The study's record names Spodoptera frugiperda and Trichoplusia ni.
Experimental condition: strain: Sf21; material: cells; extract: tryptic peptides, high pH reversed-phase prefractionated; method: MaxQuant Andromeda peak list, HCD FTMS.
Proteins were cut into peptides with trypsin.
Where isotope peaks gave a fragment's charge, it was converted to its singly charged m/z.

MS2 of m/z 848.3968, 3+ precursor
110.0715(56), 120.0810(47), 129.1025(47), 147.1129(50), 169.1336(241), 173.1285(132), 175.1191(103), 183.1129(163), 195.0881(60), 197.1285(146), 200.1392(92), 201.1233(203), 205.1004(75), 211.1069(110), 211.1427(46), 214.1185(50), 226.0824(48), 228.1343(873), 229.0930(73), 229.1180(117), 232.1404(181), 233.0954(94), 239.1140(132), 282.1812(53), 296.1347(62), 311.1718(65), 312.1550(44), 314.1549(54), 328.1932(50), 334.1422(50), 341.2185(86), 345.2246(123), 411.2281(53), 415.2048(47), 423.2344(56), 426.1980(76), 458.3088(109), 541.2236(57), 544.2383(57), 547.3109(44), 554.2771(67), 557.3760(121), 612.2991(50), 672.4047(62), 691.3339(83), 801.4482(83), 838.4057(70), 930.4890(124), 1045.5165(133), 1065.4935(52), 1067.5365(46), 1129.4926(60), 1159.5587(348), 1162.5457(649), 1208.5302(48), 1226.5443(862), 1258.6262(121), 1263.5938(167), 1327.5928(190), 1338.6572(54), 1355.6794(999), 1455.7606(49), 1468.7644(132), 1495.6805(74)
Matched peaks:
1226.5443,y(10)
1162.5457,y(10)-CH4SO
201.1233,b(2)
1327.5928,y(11)
1263.5938,y(11)-CH4SO
183.1129,b(2)-H2O
173.1285,a(2)
175.1191,y(1)
691.3339,y(5)
426.1980,b(4)-H2O
1495.6805,y(13)-CH4SO
838.4057,y(6)
554.2771,y(4)
1129.4926,y(9)
541.2236,b(5)-NH3
423.2344,y(3)
110.0715,Imm-H
1065.4935,y(9)-CH4SO
334.1422,internal TMT
1208.5302,y(10)-H2O
120.0810,Imm-F
1067.5365,b(10)-H2O
312.1550,b(3)-H2O
Peptide call: LSENNVEVVTMTPGSM[Oxidation]FHMFTR
Estimated probability: 0.90
Next best: none found
Mods: oxidation on M16
Monoisotopic mass: 2542.1655 Da
Matched intensity: 38%
Order not shown by the fragments: L1-S2, E3-M11, G14-M16, F20-T21